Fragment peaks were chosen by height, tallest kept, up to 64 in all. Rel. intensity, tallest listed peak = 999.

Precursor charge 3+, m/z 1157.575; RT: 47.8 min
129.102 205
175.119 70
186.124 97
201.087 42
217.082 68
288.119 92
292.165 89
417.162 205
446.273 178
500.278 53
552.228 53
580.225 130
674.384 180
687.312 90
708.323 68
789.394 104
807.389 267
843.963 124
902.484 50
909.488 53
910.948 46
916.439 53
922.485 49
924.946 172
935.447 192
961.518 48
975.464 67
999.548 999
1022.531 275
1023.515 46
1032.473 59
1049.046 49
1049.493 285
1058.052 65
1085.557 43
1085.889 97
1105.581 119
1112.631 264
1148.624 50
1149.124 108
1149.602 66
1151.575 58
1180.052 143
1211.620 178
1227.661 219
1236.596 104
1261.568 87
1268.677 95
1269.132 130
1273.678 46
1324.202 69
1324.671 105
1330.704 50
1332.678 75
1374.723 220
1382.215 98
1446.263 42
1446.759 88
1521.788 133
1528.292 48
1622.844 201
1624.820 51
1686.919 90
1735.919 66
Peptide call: TDAEYKVQNPDGTMGKITFFDIPLDLDSIAR
How sure: 99%
Alternative assignments: none in contention
Calculated monoisotopic mass: 3469.7075 Da
Intensity explained: 73%
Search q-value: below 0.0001
Organism: Akkermansia muciniphila
Precursor neutral mass: 3469.703 Da
Order taken from the database: T1-D2, P10-D11, G12-K16, P23-D25, L26-D27, S28-A30
Annotation:
129.102 205 none
175.119 70 y1
186.124 97 GK internal
201.087 42 AE internal
217.082 68 b2
288.119 92 b3
292.165 89 YK internal
417.162 205 b4
446.273 178 y4
500.278 53 y9(2+)
552.228 53 a5
580.225 130 b5
674.384 180 y6
687.312 90 none
708.323 68 b6
789.394 104 none
807.389 267 b7
843.963 124 none
902.484 50 none
909.488 53 none
910.948 46 none
916.439 53 b17-NH3(2+)
922.485 49 none
924.946 172 b17(2+)
935.447 192 b8
961.518 48 none
975.464 67 b18(2+)
999.548 999 y9
1022.531 275 none
1023.515 46 none
1032.473 59 b9-NH3
1049.046 49 none
1049.493 285 b9
1058.052 65 none
1085.557 43 y29(3+)
1085.889 97 y29(3+)+i
1105.581 119 y20(2+)
1112.631 264 y10
1148.624 50 none
1149.124 108 none
1149.602 66 none
1151.575 58 p-H2O(3+)
1180.052 143 b21(2+)
1211.620 178 y22(2+)
1227.661 219 y11
1236.596 104 b22(2+)
1261.568 87 b11
1268.677 95 none
1269.132 130 none
1273.678 46 none
1324.202 69 none
1324.671 105 none
1330.704 50 none
1332.678 75 y24(2+)
1374.723 220 y12
1382.215 98 y25(2+)
1446.263 42 y26(2+)
1446.759 88 y26(2+)+i
1521.788 133 y13
1528.292 48 none
1622.844 201 y14
1624.820 51 none
1686.919 90 none
1735.919 66 y15

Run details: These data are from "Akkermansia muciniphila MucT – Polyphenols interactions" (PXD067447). Organism(s): Akkermansia muciniphila ATCC BAA-835. Sample details: strain: MucT (ATCC BAA-835); material: cells; medium: basal medium; treatment: vehicle control; time: 21 h. Digested with trypsin. Peptides were fragmented with HCD and the spectra were recorded on Orbitrap Exploris 480.